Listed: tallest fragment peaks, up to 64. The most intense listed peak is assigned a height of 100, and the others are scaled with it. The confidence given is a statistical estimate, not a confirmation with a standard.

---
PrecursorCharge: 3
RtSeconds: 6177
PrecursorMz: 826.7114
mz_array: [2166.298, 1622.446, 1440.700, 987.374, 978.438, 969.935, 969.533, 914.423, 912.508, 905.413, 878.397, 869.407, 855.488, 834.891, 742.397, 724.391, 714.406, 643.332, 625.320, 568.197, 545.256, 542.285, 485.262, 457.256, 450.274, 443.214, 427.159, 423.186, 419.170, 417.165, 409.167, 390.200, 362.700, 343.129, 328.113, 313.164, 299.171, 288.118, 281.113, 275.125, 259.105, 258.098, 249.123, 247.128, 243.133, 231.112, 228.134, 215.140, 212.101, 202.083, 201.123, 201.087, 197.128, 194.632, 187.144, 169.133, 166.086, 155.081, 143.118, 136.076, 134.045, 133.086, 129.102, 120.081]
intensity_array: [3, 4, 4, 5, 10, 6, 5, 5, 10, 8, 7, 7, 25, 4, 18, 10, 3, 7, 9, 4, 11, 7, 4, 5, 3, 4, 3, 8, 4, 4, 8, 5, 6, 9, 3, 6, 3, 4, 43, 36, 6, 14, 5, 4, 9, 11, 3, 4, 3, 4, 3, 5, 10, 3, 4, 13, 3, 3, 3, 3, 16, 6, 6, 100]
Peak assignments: imm F 120.081 | y1 134.045 | GP internal 155.081 | AE internal 201.087 | VT internal 201.123 | NS internal 202.083 | GGP internal 212.101 | EI-CO internal 215.140 | IGG internal 228.134 | EI internal 243.133 | a2 247.128 | GNS internal 259.105 | b2 275.125 | y2 281.113 | SAE internal 288.118 | b6-H2O++ 313.164 | b7-H2O++ 362.700 | IEF internal 390.200 | b4 443.214 | b10++ 485.262 | b5 542.285 | b6-H2O 625.320 | b6 643.332 | a7 714.406 | b7-H2O 724.391 | b7 742.397 | b18++ 834.891 | b8 855.488 | b19-H2O++ 869.407 | b19++ 878.397 | b20-NH3++ 905.413 | b9 912.508 | b10 969.533 | b21-NH3++ 969.935 | b21++ 978.438 | b15 1440.700
First choice: HHPAVTVIGGPSGDDGGNSAEIEFD - secure, 99%
Mods: none | Monoisotopic mass: 2477.1095 Da | Error: +1.2 ppm | Explained intensity: 71% | Cleavages seen: 14 of 24 | Neutral mass: 2477.112 Da | Peptide ends: one end was not made by the enzyme | Order not shown by the fragments: P3-A4, P11-D15, G16-N18, A20-E21, I22-E23

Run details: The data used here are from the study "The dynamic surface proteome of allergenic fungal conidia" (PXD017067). Sample conditions: strain: CEA10; material: resting conidia. Peptides were generated by digestion with trypsin. Instrument of acquisition: Q Exactive.